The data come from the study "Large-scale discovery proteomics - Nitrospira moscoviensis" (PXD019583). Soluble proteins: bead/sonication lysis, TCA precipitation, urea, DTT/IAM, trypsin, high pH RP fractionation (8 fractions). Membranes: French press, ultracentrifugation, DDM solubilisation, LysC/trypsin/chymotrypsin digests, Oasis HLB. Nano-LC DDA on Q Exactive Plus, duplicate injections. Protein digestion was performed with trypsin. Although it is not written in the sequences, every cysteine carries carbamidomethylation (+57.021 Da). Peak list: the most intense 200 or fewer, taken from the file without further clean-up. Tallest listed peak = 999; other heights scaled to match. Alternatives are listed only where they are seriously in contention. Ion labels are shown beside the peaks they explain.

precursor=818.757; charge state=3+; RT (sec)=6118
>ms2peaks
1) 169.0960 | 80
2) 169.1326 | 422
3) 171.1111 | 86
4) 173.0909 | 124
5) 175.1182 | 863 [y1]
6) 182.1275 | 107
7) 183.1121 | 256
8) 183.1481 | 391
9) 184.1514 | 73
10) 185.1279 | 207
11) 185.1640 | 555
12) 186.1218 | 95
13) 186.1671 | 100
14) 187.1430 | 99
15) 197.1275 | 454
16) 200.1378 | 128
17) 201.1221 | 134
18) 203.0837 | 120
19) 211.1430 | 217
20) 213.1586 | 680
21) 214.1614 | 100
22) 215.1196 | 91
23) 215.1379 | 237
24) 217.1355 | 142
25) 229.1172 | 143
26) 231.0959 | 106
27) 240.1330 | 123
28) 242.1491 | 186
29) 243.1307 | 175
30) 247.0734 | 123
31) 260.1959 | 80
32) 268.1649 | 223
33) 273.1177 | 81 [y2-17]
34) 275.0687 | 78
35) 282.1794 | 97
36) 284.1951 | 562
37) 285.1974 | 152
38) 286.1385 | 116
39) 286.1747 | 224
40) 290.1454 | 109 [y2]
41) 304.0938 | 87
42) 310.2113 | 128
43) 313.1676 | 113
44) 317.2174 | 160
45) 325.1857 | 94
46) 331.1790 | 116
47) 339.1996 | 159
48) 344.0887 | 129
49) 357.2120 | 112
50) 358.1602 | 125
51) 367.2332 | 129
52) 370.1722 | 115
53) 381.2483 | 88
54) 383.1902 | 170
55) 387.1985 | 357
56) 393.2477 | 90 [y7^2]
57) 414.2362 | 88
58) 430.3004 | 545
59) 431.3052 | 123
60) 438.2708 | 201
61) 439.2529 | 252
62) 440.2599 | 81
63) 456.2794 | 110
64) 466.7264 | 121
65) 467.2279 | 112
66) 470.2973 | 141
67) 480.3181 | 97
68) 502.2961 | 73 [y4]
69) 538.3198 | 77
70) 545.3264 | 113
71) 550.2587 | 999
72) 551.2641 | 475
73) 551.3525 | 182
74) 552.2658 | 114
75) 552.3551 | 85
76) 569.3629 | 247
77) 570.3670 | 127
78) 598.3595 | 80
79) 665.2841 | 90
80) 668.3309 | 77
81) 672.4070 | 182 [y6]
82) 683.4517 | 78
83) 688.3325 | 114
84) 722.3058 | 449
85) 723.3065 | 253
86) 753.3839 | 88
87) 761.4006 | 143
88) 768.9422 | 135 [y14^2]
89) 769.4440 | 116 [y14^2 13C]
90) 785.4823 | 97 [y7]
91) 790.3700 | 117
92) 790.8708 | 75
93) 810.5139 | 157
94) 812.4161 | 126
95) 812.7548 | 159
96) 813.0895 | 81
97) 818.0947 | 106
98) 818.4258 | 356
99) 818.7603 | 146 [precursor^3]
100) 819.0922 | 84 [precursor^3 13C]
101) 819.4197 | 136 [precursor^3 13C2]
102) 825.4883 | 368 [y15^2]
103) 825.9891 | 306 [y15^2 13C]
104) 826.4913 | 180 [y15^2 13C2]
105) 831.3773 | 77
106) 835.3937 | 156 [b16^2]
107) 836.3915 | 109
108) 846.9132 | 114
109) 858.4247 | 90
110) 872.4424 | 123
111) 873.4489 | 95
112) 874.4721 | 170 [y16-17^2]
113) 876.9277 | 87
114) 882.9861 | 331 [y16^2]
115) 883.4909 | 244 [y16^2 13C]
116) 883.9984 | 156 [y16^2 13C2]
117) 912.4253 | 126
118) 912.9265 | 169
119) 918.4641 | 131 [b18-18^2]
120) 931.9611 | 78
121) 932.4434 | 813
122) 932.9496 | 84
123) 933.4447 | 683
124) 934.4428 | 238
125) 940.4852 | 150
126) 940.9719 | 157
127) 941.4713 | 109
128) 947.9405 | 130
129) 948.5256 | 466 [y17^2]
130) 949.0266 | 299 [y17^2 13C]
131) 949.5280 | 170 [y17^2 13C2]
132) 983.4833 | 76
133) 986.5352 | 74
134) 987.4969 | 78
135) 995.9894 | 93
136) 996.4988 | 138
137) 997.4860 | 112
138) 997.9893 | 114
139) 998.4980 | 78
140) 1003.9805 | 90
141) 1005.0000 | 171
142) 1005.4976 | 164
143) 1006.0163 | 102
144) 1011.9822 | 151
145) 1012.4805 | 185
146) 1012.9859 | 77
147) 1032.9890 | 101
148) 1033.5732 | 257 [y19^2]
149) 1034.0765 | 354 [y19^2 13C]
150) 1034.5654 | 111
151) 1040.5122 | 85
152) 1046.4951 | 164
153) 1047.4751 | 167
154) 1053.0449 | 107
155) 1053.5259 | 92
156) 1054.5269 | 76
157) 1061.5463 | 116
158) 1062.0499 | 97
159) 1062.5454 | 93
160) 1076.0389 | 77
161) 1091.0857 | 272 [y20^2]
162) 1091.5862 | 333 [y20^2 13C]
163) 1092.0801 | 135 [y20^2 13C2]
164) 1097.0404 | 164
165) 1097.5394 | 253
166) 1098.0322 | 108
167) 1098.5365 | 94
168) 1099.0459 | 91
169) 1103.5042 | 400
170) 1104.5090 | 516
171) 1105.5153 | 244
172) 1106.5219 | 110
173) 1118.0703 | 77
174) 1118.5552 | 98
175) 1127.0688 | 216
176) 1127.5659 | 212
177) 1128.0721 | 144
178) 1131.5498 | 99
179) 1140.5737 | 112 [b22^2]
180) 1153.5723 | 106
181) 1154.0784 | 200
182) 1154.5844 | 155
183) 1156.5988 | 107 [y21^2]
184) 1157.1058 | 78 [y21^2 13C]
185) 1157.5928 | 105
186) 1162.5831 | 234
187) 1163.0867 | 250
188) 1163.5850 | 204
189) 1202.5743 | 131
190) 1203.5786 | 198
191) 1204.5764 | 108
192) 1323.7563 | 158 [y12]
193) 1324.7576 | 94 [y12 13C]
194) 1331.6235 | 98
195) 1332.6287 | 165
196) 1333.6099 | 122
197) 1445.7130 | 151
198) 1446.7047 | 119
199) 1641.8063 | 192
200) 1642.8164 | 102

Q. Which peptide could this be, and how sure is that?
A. AAMDGLMDLGRPAEIQLAVLVDR - 90%

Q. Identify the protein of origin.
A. Bifunctional protein PyrR (pyrR, A0A0K2GFJ4), residues 122 to 144.

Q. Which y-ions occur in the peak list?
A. y1, y2, y4, y6, y7, y12, y14, y15, y16, y17, y19, y20 and y21.

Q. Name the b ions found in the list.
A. b16 and b22.

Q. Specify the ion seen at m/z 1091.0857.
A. m/z 1091.0857 represents y20^2, namely the last 20 residues (DGLMDLGRPAEIQLAVLVDR), charge 2+.